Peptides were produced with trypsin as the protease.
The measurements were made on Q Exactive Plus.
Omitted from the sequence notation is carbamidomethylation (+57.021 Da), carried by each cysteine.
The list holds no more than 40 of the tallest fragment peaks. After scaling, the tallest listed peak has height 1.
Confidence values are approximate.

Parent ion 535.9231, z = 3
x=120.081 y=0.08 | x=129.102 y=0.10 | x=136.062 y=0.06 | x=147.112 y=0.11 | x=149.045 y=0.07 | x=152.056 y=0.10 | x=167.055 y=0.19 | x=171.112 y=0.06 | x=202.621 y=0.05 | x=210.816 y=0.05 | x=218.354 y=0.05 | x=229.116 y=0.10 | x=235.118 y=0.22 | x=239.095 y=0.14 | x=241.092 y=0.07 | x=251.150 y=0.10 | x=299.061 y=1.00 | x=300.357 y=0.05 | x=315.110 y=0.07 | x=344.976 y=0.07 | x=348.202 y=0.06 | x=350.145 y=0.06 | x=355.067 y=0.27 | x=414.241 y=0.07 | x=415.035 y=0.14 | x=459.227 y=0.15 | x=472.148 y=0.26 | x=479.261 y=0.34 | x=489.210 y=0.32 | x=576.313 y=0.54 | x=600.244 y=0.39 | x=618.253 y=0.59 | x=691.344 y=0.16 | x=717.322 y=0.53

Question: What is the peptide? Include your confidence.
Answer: DPHLLDPTVEY[Phospho]VK (99%)

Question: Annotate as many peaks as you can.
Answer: y4 = 618.253, b5 = 576.313, y5 = 717.322, y4-H2O = 600.244, internal HLLD = 479.261, y3 = 489.210, internal VEY[Phospho] = 472.148, internal PH = 235.118, b6 = 691.344, y1 = 147.112, y1-H2O = 129.102, internal LD = 229.116, internal HL = 251.150, b3 = 350.145, internal PHL = 348.202

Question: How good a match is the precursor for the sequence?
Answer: theoretical_mz=535.9235; error=-0.8 ppm.

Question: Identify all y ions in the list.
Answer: y1, y3, y4 and y5.

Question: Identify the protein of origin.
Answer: Breast cancer anti-estrogen resistance protein 3 (BCAR3, O75815), residues 107 to 119.